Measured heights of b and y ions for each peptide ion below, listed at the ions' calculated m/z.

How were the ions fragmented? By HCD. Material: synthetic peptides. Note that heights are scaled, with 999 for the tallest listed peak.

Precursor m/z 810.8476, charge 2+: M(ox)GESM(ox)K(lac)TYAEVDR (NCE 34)
<peaks>
	175.119: 946 y1+
	205.064: 507 b2+
	290.146: 323 y2+
	334.107: 411 b3+
	389.214: 366 y3+
	421.139: 103 b4+
	518.257: 240 y4+
	589.294: 422 y5+
	752.357: 825 y6+
	853.405: 999 y7+
	1053.521: 814 y8+
	1287.589: 270 y10+
</peaks>

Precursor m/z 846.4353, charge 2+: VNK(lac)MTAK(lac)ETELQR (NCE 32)
<peaks>
	175.119: 999 y1+
	214.119: 187 b2+
	303.178: 146 y2+
	414.235: 986 b3+
	545.275: 211 b4+
	574.287: 280 b9++
	574.301: 280 y9++
	646.352: 344 y5+
	759.379: 91 b12++
	775.394: 584 y6+
	917.476: 289 b7+
	975.511: 313 y7+
	1046.548: 311 y8+
	1147.595: 854 y9+
	1278.636: 311 y10+
	1478.752: 115 y11+
</peaks>

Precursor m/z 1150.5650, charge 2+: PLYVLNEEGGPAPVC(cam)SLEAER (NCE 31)
<peaks>
	175.119: 399 y1+
	211.144: 485 b2+
	304.162: 215 y2+
	374.207: 953 b3+
	375.199: 826 y3+
	473.276: 839 b4+
	504.241: 239 y4+
	566.277: 22 y10++
	586.360: 287 b5+
	617.325: 97 y5+
	671.825: 11 y13++
	700.403: 159 b6+
	704.357: 204 y6+
	829.445: 206 b7+
	857.889: 75 y16++
	864.388: 420 y7+
	914.431: 28 y17++
	958.488: 228 b8+
	963.456: 36 y8+
	1015.509: 106 b9+
	1045.497: 21 y19++
	1060.509: 958 y9+
	1072.531: 7 b10+
	1131.546: 51 y10+
	1228.599: 483 y11+
	1240.621: 235 b12+
	1285.620: 317 y12+
	1342.642: 999 y13+
	1436.742: 38 b14+
	1471.685: 504 y14+
	1596.773: 15 b15+
	1600.727: 369 y15+
	1714.770: 353 y16+
	1827.854: 140 y17+
	1926.923: 35 y18+
</peaks>

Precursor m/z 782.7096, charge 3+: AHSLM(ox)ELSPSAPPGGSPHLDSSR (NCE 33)
<peaks>
	175.119: 237 y1+
	209.103: 130 b2+
	296.135: 66 b3+
	349.183: 130 y3+
	555.270: 399 y11++
	603.797: 999 y12++
	639.315: 65 y13++
	685.297: 90 b6+
	798.381: 61 b7+
	811.406: 149 y7+
	885.413: 182 b8+
	885.417: 182 b18++
	1012.481: 153 y10+
	1109.533: 519 y11+
	1140.535: 90 b11+
	1206.586: 345 y12+
</peaks>

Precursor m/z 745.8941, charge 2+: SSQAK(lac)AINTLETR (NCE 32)
<peaks>
	175.071: 119 b2+
	175.119: 999 y1+
	276.167: 138 y2+
	303.130: 146 b3+
	367.196: 14 y6++
	374.167: 146 b4+
	405.209: 249 y3+
	487.251: 21 b9++
	518.293: 162 y4+
	559.314: 8 y9++
	574.283: 99 b5+
	608.314: 35 b11++
	619.341: 28 y5+
	645.320: 112 b6+
	733.384: 192 y6+
	846.468: 241 y7+
	917.505: 705 y8+
	1086.579: 24 b10+
	1117.621: 159 y9+
	1188.658: 305 y10+
	1215.622: 44 b11+
</peaks>

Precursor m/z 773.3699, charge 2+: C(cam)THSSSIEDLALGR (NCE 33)
<peaks>
	175.119: 501 y1+
	232.140: 74 y2+
	262.086: 57 b2+
	345.224: 59 y3+
	399.145: 205 b3+
	416.262: 88 y4+
	486.177: 122 b4+
	529.346: 343 y5+
	642.831: 325 y12++
	644.373: 137 y6+
	693.355: 41 y13++
	886.499: 104 y8+
	973.531: 310 y9+
	1060.563: 589 y10+
	1147.595: 999 y11+
	1201.515: 53 b11+
	1284.654: 190 y12+
</peaks>

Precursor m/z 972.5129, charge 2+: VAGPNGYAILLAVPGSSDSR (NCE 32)
<peaks>
	171.113: 14 b2+
	175.119: 225 y1+
	228.134: 11 b3+
	262.151: 316 y2+
	377.178: 7 y3+
	439.230: 40 b5+
	464.210: 33 y4+
	496.251: 31 b6+
	551.242: 13 y5+
	551.299: 11 y11++
	608.263: 16 y6+
	659.315: 93 b7+
	705.316: 999 y7+
	724.891: 8 y14++
	730.352: 35 b8+
	753.402: 2 y15++
	804.385: 133 y8+
	843.436: 84 b9+
	858.949: 3 y17++
	875.422: 379 y9+
	887.460: 3 y18++
	956.520: 25 b10+
	988.506: 327 y10+
	1069.604: 21 b11+
	1101.590: 495 y11+
	1140.641: 12 b12+
	1214.674: 157 y12+
	1285.711: 172 y13+
	1448.774: 69 y14+
	1505.796: 34 y15+
	1619.839: 5 y16+
</peaks>

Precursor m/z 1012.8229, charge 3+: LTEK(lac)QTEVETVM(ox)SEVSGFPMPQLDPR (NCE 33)
<peaks>
	175.119: 80 y1+
	215.139: 25 b2+
	272.172: 999 y2+
	363.201: 33 y6++
	501.261: 21 b8++
	544.298: 32 b4+
	565.782: 34 b9++
	616.306: 70 b10++
	672.342: 34 y12++
	672.356: 34 b5+
	725.394: 144 y6+
	902.447: 64 b7+
	903.432: 61 y16++
	953.487: 595 y8+
	1001.515: 112 b8+
	1100.556: 102 y9+
	1130.558: 48 b9+
	1157.577: 157 y10+
	1231.605: 36 b10+
	1244.609: 209 y11+
	1343.678: 35 y12+
</peaks>

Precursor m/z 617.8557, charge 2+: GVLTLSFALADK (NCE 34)
<peaks>
	147.113: 137 y1+
	157.097: 430 b2+
	262.140: 244 y2+
	270.181: 256 b3+
	333.177: 349 y3+
	371.229: 201 b4+
	446.261: 322 y4+
	517.298: 273 y5+
	664.366: 350 y6+
	751.398: 999 y7+
	864.483: 737 y8+
	965.530: 908 y9+
	973.572: 43 b10+
	1078.614: 323 y10+
</peaks>

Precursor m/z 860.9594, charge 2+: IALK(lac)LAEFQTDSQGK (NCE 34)
<peaks>
	147.113: 219 y1+
	185.128: 511 b2+
	204.134: 197 y2+
	298.213: 224 b3+
	332.193: 72 y3+
	419.225: 354 y4+
	498.329: 422 b4+
	534.252: 229 y5+
	611.413: 50 b5+
	635.299: 367 y6+
	763.358: 212 y7+
	910.427: 468 y8+
	1039.469: 402 y9+
	1110.506: 999 y10+
	1223.590: 838 y11+
	1389.726: 57 b12+
	1423.706: 182 y12+
</peaks>

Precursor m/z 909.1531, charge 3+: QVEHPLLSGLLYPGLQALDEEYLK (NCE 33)
<peaks>
	147.113: 149 y1+
	228.134: 26 b2+
	260.197: 105 y2+
	352.690: 11 b6++
	357.177: 26 b3+
	409.232: 10 b7++
	423.260: 135 y3+
	452.748: 8 b8++
	481.259: 150 b9++
	494.236: 127 b4+
	537.801: 112 b10++
	552.303: 84 y4+
	554.780: 6 y9++
	591.289: 17 b5+
	594.343: 27 b11++
	611.322: 6 y10++
	681.345: 175 y5+
	688.359: 648 y12++
	704.373: 81 b6+
	769.891: 79 y13++
	796.372: 237 y6+
	817.457: 162 b7+
	904.489: 70 b8+
	909.456: 286 y7+
	911.485: 34 y16++
	961.510: 432 b9+
	980.494: 445 y8+
	1074.594: 743 b10+
	1108.552: 215 y9+
	1187.678: 576 b11+
	1221.636: 110 y10+
	1278.658: 245 y11+
	1350.742: 314 b12+
	1375.710: 999 y12+
	1504.816: 11 b14+
	1538.774: 79 y13+
	1617.900: 10 b15+
</peaks>

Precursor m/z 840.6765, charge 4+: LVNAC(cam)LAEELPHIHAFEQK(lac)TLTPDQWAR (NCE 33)
<peaks>
	175.119: 120 y1+
	213.160: 303 b2+
	246.156: 35 y2+
	327.203: 139 b3+
	386.690: 200 y6++
	398.240: 70 b4+
	432.235: 38 y3+
	437.214: 56 y7++
	560.294: 308 y4+
	675.321: 75 y5+
	758.384: 14 b19+++
	772.374: 999 y6+
	873.421: 448 y7+
	873.438: 448 y21+++
	950.471: 18 y15++
	986.505: 296 y8+
	1007.013: 17 y16++
	1062.529: 18 b27+++
	1075.542: 21 y17++
	1087.553: 347 y9+
	1124.069: 78 y18++
	1180.611: 36 y19++
	1287.669: 54 y10+
	1309.654: 40 y21++
	1345.172: 42 y22++
	1401.714: 27 y23++
	1415.728: 15 y11+
	1544.770: 18 y12+
	1574.269: 18 y26++
	1762.876: 17 y14+
	1899.935: 22 y15+
</peaks>

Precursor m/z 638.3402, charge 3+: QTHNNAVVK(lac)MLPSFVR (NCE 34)
<peaks>
	175.119: 216 y1+
	274.187: 29 y2+
	298.133: 41 b5++
	303.174: 105 y5++
	333.651: 71 b6++
	367.172: 25 b3+
	421.256: 21 y3+
	481.215: 21 b4+
	508.288: 95 y4+
	532.778: 41 b9++
	595.258: 35 b5+
	605.341: 999 y5+
	666.295: 171 b6+
	718.425: 289 y6+
	765.364: 231 b7+
	849.465: 457 y7+
	864.432: 292 b8+
	1049.581: 188 y8+
	1064.548: 126 b9+
	1148.650: 114 y9+
	1195.589: 38 b10+
</peaks>

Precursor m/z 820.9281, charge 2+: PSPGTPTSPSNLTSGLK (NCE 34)
<peaks>
	147.113: 126 y1+
	185.092: 130 b2+
	260.197: 32 y2+
	282.145: 20 b3+
	317.218: 32 y3+
	339.166: 29 b4+
	404.250: 70 y4+
	440.214: 65 b5+
	458.759: 25 y9++
	505.298: 78 y5+
	601.325: 257 y12++
	618.382: 45 y6+
	651.849: 43 y13++
	728.886: 280 y15++
	732.425: 51 y7+
	772.402: 43 y16++
	916.510: 501 y9+
	1003.542: 220 y10+
	1104.589: 145 y11+
	1201.642: 999 y12+
	1302.690: 31 y13+
	1359.711: 106 y14+
	1456.764: 69 y15+
</peaks>